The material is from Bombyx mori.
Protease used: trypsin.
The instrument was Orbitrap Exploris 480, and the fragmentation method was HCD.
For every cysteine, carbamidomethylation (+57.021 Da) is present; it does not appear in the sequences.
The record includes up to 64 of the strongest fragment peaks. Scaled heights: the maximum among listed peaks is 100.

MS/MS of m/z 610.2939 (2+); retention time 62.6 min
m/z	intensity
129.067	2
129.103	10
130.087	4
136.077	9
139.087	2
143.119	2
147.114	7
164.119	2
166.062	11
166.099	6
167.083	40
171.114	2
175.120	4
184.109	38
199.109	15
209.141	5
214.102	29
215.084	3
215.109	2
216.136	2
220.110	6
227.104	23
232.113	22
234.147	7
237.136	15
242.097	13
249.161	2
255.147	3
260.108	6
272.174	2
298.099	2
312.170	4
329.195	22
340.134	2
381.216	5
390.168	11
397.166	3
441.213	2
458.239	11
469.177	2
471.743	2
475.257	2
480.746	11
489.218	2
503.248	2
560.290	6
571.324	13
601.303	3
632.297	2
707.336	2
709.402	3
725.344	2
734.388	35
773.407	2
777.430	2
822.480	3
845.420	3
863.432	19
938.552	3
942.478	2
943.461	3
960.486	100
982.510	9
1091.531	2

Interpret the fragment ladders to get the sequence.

The precursor's neutral mass is 1218.573 Da, given m/z 610.2939 and charge 2+.

Take water plus a proton (19.018) as the start and read the y series from the C-terminus:
y1 175.120: +156.102 = R
y2 272.174: +97.054 = P
y3 329.195: +57.021 = G
y4 458.239: +129.044 = E
y5 571.324: +113.085 = L/I
y6 734.388: +163.064 = Y
y7 863.432: +129.044 = E
y8 960.486: +97.054 = P
y9 1091.531: +131.045 = M
Last y ion to MH+: 128.05 = Q

The match is the peptide QMPEYIEGPR. Its calculated mass is 1218.570 Da. The ladders do not distinguish L from I.

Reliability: secure
Labelled peaks: 960.486 y8 | 734.388 y6 | 227.104 int. PE | 232.113 a2 | 329.195 y3 | 863.432 y7 | 199.109 int. PE-CO | 242.097 b2-H2O | 571.324 y5 | 480.746 y8++ | 458.239 y4 | 390.168 int. PEY | 136.077 immonium Y | 260.108 b2 | 175.120 y1 | 312.170 y3-NH3 | 943.461 y8-NH3 | 845.420 y7-H2O | 255.147 y2-NH3 | 469.177 b4-NH3 | 441.213 y4-NH3 | 632.297 int. PEYIE | 272.174 y2 | 471.743 y8-H2O++ | 340.134 b3-NH3 | 942.478 y8-H2O | 1091.531 y9
Probably mixed in: VHCLNTLFSK (2+, m/z 609.82): 147.114 y1 | 234.147 y2 | 237.136 b2 | 381.216 y3 | 397.166 b3 | 725.344 b6 | 822.480 y7 | 982.510 y8